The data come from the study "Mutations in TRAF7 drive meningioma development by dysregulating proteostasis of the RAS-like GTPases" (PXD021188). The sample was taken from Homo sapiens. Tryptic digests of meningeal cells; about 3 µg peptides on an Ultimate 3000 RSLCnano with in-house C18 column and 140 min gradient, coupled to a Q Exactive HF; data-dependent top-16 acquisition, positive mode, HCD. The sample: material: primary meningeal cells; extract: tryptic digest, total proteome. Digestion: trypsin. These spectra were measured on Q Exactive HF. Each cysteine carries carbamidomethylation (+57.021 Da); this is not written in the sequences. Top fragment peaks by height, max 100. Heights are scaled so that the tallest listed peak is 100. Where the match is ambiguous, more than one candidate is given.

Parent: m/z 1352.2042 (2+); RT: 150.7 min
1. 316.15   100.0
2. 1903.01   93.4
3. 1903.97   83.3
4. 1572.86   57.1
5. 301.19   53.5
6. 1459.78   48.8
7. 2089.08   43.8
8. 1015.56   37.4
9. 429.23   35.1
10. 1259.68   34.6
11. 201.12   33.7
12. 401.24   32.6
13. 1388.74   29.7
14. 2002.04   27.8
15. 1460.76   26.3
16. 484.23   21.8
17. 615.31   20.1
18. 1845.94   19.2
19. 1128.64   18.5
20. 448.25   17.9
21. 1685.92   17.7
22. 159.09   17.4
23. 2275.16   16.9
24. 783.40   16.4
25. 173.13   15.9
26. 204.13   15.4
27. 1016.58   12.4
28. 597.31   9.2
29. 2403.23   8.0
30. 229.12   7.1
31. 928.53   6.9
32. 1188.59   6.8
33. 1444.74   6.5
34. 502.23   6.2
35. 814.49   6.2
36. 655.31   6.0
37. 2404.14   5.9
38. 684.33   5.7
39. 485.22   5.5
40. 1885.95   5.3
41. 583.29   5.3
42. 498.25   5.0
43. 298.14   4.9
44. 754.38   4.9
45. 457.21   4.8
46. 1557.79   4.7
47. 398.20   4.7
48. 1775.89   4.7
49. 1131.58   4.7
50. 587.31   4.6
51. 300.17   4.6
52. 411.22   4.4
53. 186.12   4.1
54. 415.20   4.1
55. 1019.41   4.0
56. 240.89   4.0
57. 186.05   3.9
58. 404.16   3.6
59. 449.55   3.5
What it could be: {"SIDIWSVGCILAEMLSNRPIFPGK": "very high"}
Formula: C122H195N31O34S2
Residues whose order the peaks leave open: S1-I2, R18-I20, G23-K24
Annotated peaks: immonium W at 159.09, a2 at 173.13, y2-H2O at 186.12, b2 at 201.12, y2 at 204.13, internal ID at 229.12, b3-H2O at 298.14, internal IW at 300.17, y3 at 301.19, b3 at 316.15, a4 at 401.24, internal SVGC at 404.16, b4-H2O at 411.22, internal DIW at 415.20, b4 at 429.23, y4 at 448.25, internal DIWS at 502.23, b5-H2O at 597.31, b5 at 615.31, b6-H2O at 684.33, b7-H2O at 783.40, y7 at 814.49, y8 at 928.53, y9 at 1015.56, y10 at 1128.64, y11 at 1259.68, y12 at 1388.74, b13 at 1444.74, y13 at 1459.78, y14 at 1572.86, y15 at 1685.92, b16 at 1775.89, y16 at 1845.94, y17-NH3 at 1885.95, y17 at 1903.01, y18 at 2002.04, y19 at 2089.08, y20 at 2275.16, b21 at 2403.23